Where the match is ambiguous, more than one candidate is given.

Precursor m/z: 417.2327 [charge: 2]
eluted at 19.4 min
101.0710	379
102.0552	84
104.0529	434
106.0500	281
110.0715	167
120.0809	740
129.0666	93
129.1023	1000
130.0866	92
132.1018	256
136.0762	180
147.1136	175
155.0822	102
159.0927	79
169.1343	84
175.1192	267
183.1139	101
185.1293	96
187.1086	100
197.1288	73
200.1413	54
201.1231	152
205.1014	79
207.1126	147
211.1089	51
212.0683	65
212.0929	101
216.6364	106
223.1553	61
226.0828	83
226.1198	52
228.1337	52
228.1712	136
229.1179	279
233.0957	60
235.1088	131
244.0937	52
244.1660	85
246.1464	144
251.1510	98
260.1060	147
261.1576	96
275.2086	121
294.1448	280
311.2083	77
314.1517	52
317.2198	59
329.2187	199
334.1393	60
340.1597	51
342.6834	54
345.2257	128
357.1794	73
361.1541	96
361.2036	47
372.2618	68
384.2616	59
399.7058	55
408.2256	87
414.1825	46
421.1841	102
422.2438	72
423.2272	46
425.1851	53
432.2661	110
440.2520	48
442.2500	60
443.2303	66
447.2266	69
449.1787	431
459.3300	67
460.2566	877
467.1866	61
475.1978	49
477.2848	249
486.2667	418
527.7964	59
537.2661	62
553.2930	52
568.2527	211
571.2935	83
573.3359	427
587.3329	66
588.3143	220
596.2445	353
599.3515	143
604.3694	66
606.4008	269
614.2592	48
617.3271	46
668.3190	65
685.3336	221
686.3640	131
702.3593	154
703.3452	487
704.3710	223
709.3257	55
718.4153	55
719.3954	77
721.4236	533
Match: KVTMQNL, probability 95%
Modifications: none; Molecular formula: C35H64N10O11S; Theoretical neutral mass: 832.4477 Da; Precursor mass error: +3.8 ppm; Share of listed intensity explained: 26%; Cleavages seen: 5 of 6; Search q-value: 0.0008; Peptide ends: one end was not made by the enzyme
Explained peaks: Imm-Q = 101.0710, Imm-M = 104.0529, y1 = 132.1018, y2-18 = 228.1337, b2 = 228.1712, y2-17 = 229.1179, y2 = 246.1464, b3-18 = 311.2083, b3 = 329.2187, b6-18(2+) = 342.6834, y3-17 = 357.1794, int. TMQ = 361.1541, precursor-18(2+) = 408.2256, a4 = 432.2661, b4-18 = 442.2500, b4-17 = 443.2303, b4 = 460.2566, int. TMQN = 475.1978, b5-17 = 571.2935, b5 = 588.3143, b6-17 = 685.3336, b6 = 702.3593

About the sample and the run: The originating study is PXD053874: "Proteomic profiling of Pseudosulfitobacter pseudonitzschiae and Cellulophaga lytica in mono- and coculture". The study covers Cellulophaga lytica and Pseudosulfitobacter pseudonitzschiae. Sample details: material: cells from agar colonies; medium: RMAR agar (1.2% agar). The proteins had been digested by trypsin. Instrument: Orbitrap Exploris 480, HCD.